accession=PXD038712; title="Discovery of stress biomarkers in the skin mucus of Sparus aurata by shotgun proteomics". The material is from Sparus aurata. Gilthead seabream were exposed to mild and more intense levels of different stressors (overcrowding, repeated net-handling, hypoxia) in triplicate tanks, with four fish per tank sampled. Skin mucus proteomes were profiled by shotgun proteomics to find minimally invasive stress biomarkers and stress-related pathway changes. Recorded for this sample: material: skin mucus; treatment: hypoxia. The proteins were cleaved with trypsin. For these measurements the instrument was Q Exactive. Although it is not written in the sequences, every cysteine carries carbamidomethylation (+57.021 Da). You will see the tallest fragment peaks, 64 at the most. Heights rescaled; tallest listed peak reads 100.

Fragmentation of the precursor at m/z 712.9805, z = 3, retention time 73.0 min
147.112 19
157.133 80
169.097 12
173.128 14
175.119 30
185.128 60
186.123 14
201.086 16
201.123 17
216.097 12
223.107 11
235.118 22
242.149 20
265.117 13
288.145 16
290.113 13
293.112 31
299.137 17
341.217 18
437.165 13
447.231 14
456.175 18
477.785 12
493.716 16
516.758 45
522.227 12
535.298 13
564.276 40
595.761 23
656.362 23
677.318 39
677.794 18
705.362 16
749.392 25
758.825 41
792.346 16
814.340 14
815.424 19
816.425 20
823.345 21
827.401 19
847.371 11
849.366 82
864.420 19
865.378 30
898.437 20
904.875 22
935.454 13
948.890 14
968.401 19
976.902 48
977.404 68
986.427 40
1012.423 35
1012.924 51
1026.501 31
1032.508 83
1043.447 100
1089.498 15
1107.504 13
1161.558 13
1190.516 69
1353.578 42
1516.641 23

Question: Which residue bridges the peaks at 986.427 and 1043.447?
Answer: Gap of 57.020 observed, consistent with residue mass 57.021 for glycine (G).

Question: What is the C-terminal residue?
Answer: Arginine, i.e. R.

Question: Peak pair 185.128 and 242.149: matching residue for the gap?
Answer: A residue mass of 57.021, that of glycine (G), matches the observed gap of 57.021.

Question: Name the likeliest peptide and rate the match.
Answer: IAGSYEYYFGHGDTEQSGR (almost certain)

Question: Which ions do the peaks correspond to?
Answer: 157.133 is a2; 175.119 is y1; 185.128 is b2; 216.097 is int. QS; 242.149 is b3; 265.117 is int. YE-CO; 293.112 is int. YE; 437.165 is int. GSYE; 447.231 is y4; 456.175 is int. YEY; 493.716 is y9++; 522.227 is y10++; 595.761 is y11++; 677.318 is y6; 758.825 is y13++; 792.346 is y7; 814.340 is y14-H2O++; 823.345 is y14++; 849.366 is y8; 904.875 is y15++; 976.902 is y17++; 977.404 is y17++ 13C; 986.427 is y9; 1012.423 is y18++; 1012.924 is y18++ 13C; 1043.447 is y10; 1190.516 is y11; 1353.578 is y12; 1516.641 is y13
Likely interfering peptide: HPAPFADELEPADGKPYER (3+, m/z 713.68): 235.118 is b2; 564.276 is y4; 749.392 is y6; 864.420 is y7; 865.378 is b8; 935.454 is y8; 1032.508 is y9; 1107.504 is b10